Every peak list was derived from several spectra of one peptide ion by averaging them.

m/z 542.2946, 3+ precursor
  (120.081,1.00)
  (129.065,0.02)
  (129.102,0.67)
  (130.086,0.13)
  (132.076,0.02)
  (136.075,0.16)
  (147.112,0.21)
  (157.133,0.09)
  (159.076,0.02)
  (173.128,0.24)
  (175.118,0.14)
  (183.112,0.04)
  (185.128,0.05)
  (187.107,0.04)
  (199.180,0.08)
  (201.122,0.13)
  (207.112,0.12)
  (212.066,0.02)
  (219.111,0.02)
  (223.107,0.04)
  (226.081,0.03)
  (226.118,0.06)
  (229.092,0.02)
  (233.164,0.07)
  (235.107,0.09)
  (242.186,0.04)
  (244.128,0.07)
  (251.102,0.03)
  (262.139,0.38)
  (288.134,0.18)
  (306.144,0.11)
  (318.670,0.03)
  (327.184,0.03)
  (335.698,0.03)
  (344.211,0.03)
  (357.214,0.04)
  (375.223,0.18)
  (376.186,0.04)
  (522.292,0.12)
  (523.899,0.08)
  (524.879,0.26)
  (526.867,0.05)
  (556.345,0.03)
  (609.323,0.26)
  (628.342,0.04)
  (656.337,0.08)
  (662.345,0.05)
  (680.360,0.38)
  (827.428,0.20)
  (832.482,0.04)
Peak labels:
120.08 → imm. F
129.10 → y1-H2O+
680.36 → y6+
262.14 → y2+
609.32 → y5+
173.13 → SL-CO internal
147.11 → y1+
827.43 → y7+
288.13 → FAS-H2O internal
375.22 → y3+
201.12 → SL internal
130.09 → y1-NH3+
207.11 → SF-CO internal
522.29 → y4+
306.14 → FAS internal
235.11 → SF internal
244.13 → y2-H2O+
662.35 → y6-H2O+
242.19 → b2+
376.19 → FID internal
357.21 → y3-H2O+
183.11 → SL-H2O internal
556.35 → b5+
335.70 → b6++
327.18 → b6-NH3++
229.09 → NN internal
219.11 → FA internal
159.08 → AS internal
Likeliest peptide: IKSLNNQFASFIDK - 0.99
Modified residues: none; Theoretical neutral mass: 1623.8621 Da; Cleavages seen: 10 of 13; Protein's organism: Homo sapiens; Stretches of unproven order: I1-K2, S3-N5

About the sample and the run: The origin of the sample is Homo sapiens. The technique used to fragment the peptides was HCD.